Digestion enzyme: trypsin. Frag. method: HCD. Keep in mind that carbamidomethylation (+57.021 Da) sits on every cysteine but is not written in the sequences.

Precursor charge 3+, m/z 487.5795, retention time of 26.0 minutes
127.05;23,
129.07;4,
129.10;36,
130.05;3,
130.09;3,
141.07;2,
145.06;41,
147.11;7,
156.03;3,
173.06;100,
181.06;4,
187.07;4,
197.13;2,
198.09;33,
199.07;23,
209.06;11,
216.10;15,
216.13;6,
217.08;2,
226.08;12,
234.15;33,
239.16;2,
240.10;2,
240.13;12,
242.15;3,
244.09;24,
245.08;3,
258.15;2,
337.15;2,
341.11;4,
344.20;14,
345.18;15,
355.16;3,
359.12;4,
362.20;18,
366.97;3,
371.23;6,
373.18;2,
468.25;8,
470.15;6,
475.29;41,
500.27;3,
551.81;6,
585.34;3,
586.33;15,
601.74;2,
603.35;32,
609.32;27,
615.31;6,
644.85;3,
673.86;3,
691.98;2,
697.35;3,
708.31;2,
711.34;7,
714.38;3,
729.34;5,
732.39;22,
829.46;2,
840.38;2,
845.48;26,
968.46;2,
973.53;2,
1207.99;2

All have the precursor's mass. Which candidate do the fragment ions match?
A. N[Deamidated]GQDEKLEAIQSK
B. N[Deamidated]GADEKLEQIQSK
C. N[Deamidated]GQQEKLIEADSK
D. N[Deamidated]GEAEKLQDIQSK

It's B: N[Deamidated]GADEKLEQIQSK.

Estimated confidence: near certain
Assignments:
m/z 129.07: int(GA)
m/z 129.10: y_1-18
m/z 130.09: y_1-17
m/z 145.06: a_2
m/z 147.11: y_1
m/z 156.03: b_2-17
m/z 173.06: b_2
m/z 187.07: int(AD)
m/z 216.10: a_3
m/z 216.13: y_2-18
m/z 217.08: int(DE-28)
m/z 226.08: b_3-18
m/z 234.15: y_2
m/z 240.13: int(EK-18)
m/z 242.15: int(QI)
m/z 244.09: b_3
m/z 245.08: int(DE)
m/z 258.15: int(EK)
m/z 341.11: b_4-18
m/z 344.20: y_3-18
m/z 345.18: y_3-17
m/z 359.12: b_4
m/z 362.20: y_3
m/z 371.23: int(EKL)
m/z 470.15: b_5-18
m/z 475.29: y_4
m/z 500.27: int(EKLE)
m/z 551.81: y_9^2
m/z 586.33: y_5-17
m/z 603.35: y_5
m/z 609.32: y_10^2
m/z 711.34: b_7-18
m/z 714.38: y_6-18
m/z 729.34: b_7
m/z 732.39: y_6
m/z 840.38: b_8-18
m/z 845.48: y_7